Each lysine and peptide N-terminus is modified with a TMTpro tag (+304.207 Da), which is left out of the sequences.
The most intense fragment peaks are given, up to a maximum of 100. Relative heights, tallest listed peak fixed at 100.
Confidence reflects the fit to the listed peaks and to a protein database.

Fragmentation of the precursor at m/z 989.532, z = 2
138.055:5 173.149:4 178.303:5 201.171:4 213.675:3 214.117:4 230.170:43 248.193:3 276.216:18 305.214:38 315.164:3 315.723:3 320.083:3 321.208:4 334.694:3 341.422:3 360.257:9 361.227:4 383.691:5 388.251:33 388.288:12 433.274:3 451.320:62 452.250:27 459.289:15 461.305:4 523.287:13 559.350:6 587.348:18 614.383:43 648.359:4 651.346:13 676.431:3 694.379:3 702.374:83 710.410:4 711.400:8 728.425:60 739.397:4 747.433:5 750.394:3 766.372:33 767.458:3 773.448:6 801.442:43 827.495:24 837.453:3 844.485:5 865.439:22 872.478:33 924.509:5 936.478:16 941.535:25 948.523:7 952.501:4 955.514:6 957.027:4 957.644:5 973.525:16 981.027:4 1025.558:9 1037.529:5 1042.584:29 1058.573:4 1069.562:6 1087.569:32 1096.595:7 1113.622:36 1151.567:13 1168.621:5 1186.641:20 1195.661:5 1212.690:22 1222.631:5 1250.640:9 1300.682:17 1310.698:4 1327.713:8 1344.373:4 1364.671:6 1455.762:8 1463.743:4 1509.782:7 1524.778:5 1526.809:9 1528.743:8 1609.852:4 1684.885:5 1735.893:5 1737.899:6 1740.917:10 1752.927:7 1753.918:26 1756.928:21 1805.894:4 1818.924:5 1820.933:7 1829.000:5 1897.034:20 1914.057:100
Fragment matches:
- y1+ +K, 451.320
- y2+ +Y, 614.383
- y3+ +N, 728.425
- y4+ +V, 827.495
- y5+ +N, 941.535
- y6+ +T, 1042.584
- y7+ +A, 1113.622
- y8+ +V, 1212.690
- y9+ +D, 1327.713
- y10+ +Q, 1455.762
- y11+ +A, 1526.809
- b1+ +M[Oxidation], 452.250
- b2+ +A, 523.287
- b3+ +Q, 651.346
- b4+ +D, 766.372
- b5+ +V, 865.439
- b6+ +A, 936.478
- b7+ +T, 1037.529
- b8+ +N, 1151.567
- b9+ +V, 1250.640
- b10+ +N, 1364.671
- y3-H2O+, 710.410
- y3-NH3+, 711.400
- y5-NH3+, 924.509
- y6-NH3+, 1025.558
- y7-NH3+, 1096.595
- y8-NH3+, 1195.661
- y9-NH3+, 1310.698
- y11-NH3+, 1509.782
- b2-CH4SO+, 459.289
- b3-CH4SO+, 587.348
- b4-CH4SO+, 702.374
- b5-CH4SO+, 801.442
- b6-CH4SO+, 872.478
- b7-CH4SO+, 973.525
- b8-CH4SO+, 1087.569
- b9-CH4SO+, 1186.641
- b10-CH4SO+, 1300.682
- b11-CH4SO+, 1463.743
- internal-TNV, 315.164
- intact tag, 305.214
First choice: M[Oxidation]AQDVATNVNYK
Match probability: 0.99
Competing matches: n/a
PTMs: oxidation on M1; Formula: C73[13C]14H142N18[15N]4O27S; Calculated monoisotopic mass: 1977.0487 Da; Explained intensity: 62%; Bond coverage: 11 of 11; Observed mass: 1977.049 Da; Order not fixed by the main ion series: none

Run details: Species of origin: Mus musculus. Conditions of this sample: strain: C57BL/6J; genotype: wild type; mixed in run: ages 6, 15, 24 and 30 months. The peptides result from digestion with trypsin. Instrument = Orbitrap Fusion Lumos.